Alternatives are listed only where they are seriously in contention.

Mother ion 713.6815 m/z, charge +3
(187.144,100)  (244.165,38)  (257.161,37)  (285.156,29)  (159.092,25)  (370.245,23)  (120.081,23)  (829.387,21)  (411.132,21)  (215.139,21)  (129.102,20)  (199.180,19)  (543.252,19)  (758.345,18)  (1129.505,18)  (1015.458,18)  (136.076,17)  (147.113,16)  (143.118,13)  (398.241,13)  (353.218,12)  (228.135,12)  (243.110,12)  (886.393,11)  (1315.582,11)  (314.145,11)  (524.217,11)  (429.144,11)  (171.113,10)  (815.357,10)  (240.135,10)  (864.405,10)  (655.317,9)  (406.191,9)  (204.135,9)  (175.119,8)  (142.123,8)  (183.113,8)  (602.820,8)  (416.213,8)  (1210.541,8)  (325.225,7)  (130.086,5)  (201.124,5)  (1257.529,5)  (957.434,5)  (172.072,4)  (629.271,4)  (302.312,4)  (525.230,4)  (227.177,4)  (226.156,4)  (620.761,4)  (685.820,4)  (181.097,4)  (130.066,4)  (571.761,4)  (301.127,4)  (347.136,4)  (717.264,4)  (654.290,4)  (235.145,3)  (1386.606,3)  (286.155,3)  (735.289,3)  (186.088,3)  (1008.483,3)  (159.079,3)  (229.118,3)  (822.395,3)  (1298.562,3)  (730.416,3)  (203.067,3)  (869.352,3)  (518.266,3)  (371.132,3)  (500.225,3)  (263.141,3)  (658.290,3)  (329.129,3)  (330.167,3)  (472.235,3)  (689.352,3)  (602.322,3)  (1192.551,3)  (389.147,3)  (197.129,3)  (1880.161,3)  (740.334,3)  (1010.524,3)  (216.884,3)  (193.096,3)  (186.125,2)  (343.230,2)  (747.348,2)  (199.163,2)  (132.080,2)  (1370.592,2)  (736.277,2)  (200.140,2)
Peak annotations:
mz,ion
129.102,y1-H2O
130.086,y1-NH3
147.113,y1
159.092,W immonium
172.072,b3
228.135,internal-GGL
243.110,internal-GGQ
257.161,a4
285.156,b4
314.145,internal-GGQA
370.245,a5
398.241,b5
406.191,y4
500.225,internal-QAWN
543.252,y5
654.290,y6-NH3
658.290,y11++
740.334,y7-H2O
758.345,y7
829.387,y8
1015.458,y9
1129.505,y10
1298.562,y11-NH3
1315.582,y11
1386.606,y12
Hits:
  GGGLLIGGQAWNWASQHGSDK (very strong)
Modified residues: none; Chemical formula: C94H139N29O29; Monoisotopic mass: 2138.0293 Da; Mass error: -3.1 ppm; Share of listed intensity explained: 37%; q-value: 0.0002; Order taken from the database: I6-Q9, S15-Q16, G18-D20

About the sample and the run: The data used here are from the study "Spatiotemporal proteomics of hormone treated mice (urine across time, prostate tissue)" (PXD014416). Sample organism: Mus musculus. Sample details: material: prostate; treatment: untreated; time: 8 weeks. Proteolysis: trypsin. Acquisition: HCD on Q Exactive.